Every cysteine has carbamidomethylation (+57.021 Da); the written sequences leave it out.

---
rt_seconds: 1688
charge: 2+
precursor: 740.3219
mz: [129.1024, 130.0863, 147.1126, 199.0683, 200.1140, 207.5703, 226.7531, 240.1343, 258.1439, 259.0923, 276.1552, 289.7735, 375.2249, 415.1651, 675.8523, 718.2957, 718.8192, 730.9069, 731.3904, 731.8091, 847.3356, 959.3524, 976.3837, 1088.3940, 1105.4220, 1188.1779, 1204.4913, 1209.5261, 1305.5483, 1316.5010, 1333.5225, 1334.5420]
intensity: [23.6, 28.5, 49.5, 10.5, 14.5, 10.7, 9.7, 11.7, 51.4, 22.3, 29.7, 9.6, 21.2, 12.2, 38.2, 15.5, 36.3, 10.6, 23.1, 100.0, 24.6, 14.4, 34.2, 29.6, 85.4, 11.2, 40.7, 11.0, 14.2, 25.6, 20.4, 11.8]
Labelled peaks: 147.1126 (y1), 276.1552 (y2), 375.2249 (y3), 200.1140 (b1), 718.2957 (b6), 847.3356 (b7), 976.3837 (b8), 1105.4220 (b9), 1204.4913 (b10), 1333.5225 (b11), 129.1024 (y1-18), 130.0863 (y1-17), 258.1439 (y2-18), 415.1651 (b7-18^2), 959.3524 (b8-17), 1088.3940 (b9-17), 1316.5010 (b11-17), 731.8091 (prec-17^2), 259.0923 (EE internal)
Proposed sequence: (+43.01)-RAGECTEEEVEK
Assignment confidence: moderate, 75%

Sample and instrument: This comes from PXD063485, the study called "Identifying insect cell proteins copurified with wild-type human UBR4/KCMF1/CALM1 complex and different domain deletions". The sample originates from Trichoplusia ni. The protease used was trypsin. Acquired on Orbitrap Exploris 480 with HCD.